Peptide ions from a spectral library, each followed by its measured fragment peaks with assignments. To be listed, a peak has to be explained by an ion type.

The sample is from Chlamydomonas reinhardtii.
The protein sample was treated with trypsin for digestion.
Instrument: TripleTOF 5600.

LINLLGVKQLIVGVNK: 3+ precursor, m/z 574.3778
199.181 (Intensität 100) [a2]
227.172 (Intensität 50) [b2]
261.151 (Intensität 67) [y2]
341.215 (Intensität 33) [b3]
341.222 (Intensität 50) [internal INL]
370.243 (Intensität 17) [internal KQL]
417.245 (Intensität 50) [y4]
454.304 (Intensität 17) [b4]
481.308 (Intensität 17) [b9-H2O++]
516.315 (Intensität 50) [y5]
577.865 (Intensität 50) [y11++]
629.400 (Intensität 50) [y6]
634.420 (Intensität 33) [y12++]
742.494 (Intensität 50) [y7]
747.970 (Intensität 33) [y14++]
979.638 (Intensität 33) [b9]
1092.721 (Intensität 33) [b10]
Certainty: 99%